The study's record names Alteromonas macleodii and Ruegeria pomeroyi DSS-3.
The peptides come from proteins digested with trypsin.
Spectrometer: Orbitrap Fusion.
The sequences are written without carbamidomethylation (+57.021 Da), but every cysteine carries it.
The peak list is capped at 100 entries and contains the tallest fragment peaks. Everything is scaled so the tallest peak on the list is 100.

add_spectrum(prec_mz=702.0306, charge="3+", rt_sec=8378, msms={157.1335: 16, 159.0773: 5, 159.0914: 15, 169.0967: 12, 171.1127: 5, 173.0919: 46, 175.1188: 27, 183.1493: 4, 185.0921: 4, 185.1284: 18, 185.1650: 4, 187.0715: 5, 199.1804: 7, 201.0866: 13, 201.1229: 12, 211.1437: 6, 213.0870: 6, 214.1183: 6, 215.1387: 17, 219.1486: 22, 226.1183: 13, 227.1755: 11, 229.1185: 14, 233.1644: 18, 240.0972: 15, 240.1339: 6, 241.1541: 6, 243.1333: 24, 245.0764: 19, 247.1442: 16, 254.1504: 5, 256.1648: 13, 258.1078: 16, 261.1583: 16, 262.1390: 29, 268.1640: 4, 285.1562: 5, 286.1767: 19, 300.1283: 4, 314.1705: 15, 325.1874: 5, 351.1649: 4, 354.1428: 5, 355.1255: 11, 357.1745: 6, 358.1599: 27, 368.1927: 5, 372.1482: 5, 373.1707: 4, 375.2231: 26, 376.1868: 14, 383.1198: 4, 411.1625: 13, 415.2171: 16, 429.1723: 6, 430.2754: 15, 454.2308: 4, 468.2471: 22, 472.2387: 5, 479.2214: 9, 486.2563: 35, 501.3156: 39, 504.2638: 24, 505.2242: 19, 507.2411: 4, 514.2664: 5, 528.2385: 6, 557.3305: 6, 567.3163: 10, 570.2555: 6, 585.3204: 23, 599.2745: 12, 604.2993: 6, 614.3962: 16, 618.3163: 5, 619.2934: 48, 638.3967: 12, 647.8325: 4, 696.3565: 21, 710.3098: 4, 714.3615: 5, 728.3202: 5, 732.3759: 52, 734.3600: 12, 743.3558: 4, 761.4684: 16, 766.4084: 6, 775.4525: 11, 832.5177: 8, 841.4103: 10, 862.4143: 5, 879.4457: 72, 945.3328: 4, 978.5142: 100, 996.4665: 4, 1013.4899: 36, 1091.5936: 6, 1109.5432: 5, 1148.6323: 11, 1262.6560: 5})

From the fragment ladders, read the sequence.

Precursor at m/z 702.0306 and 3+, hence neutral mass 2103.070 Da.

y ladder (C-terminus first), start = water + proton (19.018):
y2 262.1390: +243.1212 = a gap that fits D + K, or R + S (order open)
y3 375.2231: +113.0841 = L/I
y4 504.2638: +129.0407 = E
y5 619.2934: +115.0296 = D
y6 732.3759: +113.0825 = L/I
y7 879.4457: +147.0698 = F
y8 978.5142: +99.0685 = V
y9 1091.5936: +113.0794 = L/I
y10 1148.6323: +57.0387 = G
y11 1262.6560: +114.0237 = N
Last y ion to whole peptide (MH+): 841.42 = a stretch that the mass alone does not identify

The b ions, taken from the N-terminus, build up from a proton (1.007):
b2 173.0919: +172.0846 = a gap that fits A + T (order open)
b3 286.1767: +113.0848 = L/I
b4 415.2171: +129.0404 = E
b5 486.2563: +71.0392 = A
b6 585.3204: +99.0641 = V
b7 714.3615: +129.0411 = E
b 1013.4899: +299.1284 = a stretch that the mass alone does not identify

The complement of y 1262.6560 lies 128.07 from b 714.3615: Q

From these steps alone: [172.0846 Da]LEAVEQNGLVFLDEL[243.1212 Da]. I and L are not distinguished.

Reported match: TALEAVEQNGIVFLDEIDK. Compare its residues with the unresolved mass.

172.0846 Da is TA, whose residues add up to 172.085.
243.1212 Da is DK, whose residues add up to 243.122.
The peptide's calculated mass is 2103.074 Da.

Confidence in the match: secure, 99%
Labelled peaks: 157.13: AL-28 internal; 171.11: AV internal; 173.09: b2; 185.13: AL internal; 201.09: EA internal; 201.12: VE-28 internal; 215.14: LE-28 internal; 219.15: VF-28 internal; 229.12: VE internal; 233.16: FL-28 internal; 240.10: EQ-18 internal; 243.13: LE internal; 245.08: DE internal; 247.14: VF internal; 258.11: EQ internal; 261.16: FL internal; 262.14: y2; 268.16: b3-18; 285.16: NGI internal; 286.18: b3; 300.13: QNG internal; 314.17: ALE internal; 354.14: EQN-18 internal; 357.17: VEQ internal; 358.16: LDE internal; 372.15: EQN internal; 375.22: y3; 376.19: FLD internal; 415.22: b4; 429.17: EQNG internal; 468.25: b5-18; 486.26: b5; 504.26: y4; 557.33: a6; 567.32: b6-18; 585.32: b6; 619.29: y5; 696.36: prec-17(3+); 714.36: b7; 732.38: y6; 862.41: y7-17; 879.45: y7; 978.51: y8; 996.47: b10-17; 1013.49: b10; 1091.59: y9; 1109.54: b11-17; 1148.63: y10; 1262.66: y11